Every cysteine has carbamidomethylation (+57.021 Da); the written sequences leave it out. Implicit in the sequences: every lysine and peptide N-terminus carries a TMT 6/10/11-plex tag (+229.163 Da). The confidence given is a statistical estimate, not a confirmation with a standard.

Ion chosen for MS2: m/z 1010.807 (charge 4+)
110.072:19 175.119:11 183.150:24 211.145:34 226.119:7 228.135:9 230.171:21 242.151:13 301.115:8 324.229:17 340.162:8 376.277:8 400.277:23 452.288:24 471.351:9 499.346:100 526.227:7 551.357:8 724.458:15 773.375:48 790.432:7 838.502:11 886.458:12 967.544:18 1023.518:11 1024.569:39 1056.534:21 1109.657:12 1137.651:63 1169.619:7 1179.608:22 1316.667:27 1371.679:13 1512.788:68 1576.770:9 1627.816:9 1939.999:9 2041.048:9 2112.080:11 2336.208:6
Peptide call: GLVPQNEGLPLLQVQLATGGVVDPVHGVHLPQAAACR (confidence 99%)
Explained intensity: 92%
Cleavages seen: 18 of 36
Protein: Epiplakin (EPPK1, P58107)
Position in protein: 1345-1381
Organism: Homo sapiens
Order not shown by the fragments: G1-L2, P4-Q5, P10-L16, G19-V22, P24-V25, G27-V28, P31-C36
Peak identities:
ion	m/z
imm(H)	110.072
y1	175.119
int(LP-CO)	183.150
int(LP)	211.145
int(PQ)	226.119
int(QV)	228.135
tag ion	230.171
int(LQ)	242.151
int(NEG)	301.115
int(LPL)	324.229
int(PQN)	340.162
b2	400.277
int(PLLQ)	452.288
a3	471.351
b3	499.346
int(PQNEG)	526.227
int(PLLQV)	551.357
b5	724.458
y7	773.375
b6	838.502
y8	886.458
b7	967.544
y9	1023.518
b8	1024.569
a9	1109.657
b9	1137.651
y11	1179.608
y12	1316.667
y14	1512.788
y15	1627.816
y19	1939.999
y20	2041.048
y21	2112.080
y23-NH3	2336.208

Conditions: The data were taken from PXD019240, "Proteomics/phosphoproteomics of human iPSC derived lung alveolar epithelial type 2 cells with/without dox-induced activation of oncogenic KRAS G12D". Origin (species): Homo sapiens. Sample details: strain: iPSC line with NKX2-1 GFP and SFTPC tdTomato reporters; material: iPSC-derived alveolar epithelial type 2 cells; genotype: doxycycline-inducible KRAS G12D in AAVS1; extract: whole proteome; tmt mix: doxycycline vs vehicle. Digested with trypsin. Data were collected on Q Exactive HF-X. Note that fragments of known charge are reported as if singly charged.